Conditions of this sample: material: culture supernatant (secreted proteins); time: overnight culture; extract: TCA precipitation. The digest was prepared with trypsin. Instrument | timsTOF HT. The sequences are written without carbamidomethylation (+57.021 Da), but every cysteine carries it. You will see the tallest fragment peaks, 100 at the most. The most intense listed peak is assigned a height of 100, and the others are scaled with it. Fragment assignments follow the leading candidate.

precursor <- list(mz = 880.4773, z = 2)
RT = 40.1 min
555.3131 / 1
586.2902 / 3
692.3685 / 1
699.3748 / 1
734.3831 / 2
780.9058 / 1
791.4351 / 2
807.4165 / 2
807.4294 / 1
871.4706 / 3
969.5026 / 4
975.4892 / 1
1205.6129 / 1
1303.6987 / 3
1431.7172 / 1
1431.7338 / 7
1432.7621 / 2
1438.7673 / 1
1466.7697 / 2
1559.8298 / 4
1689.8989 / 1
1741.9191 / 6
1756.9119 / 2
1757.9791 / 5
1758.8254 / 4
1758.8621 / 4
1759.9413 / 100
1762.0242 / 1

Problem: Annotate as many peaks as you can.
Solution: 555.3131 b5, 586.2902 y4, 692.3685 b6, 699.3748 y5, 791.4351 b7, 807.4165 b14++, 871.4706 parent-H2O++, 969.5026 y8, 1205.6129 y10, 1303.6987 b12, 1431.7338 y12, 1438.7673 a13, 1466.7697 b13, 1559.8298 y13, 1759.9413 parent

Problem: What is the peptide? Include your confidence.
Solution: LSKPEHVGNVLEYFK, 0.99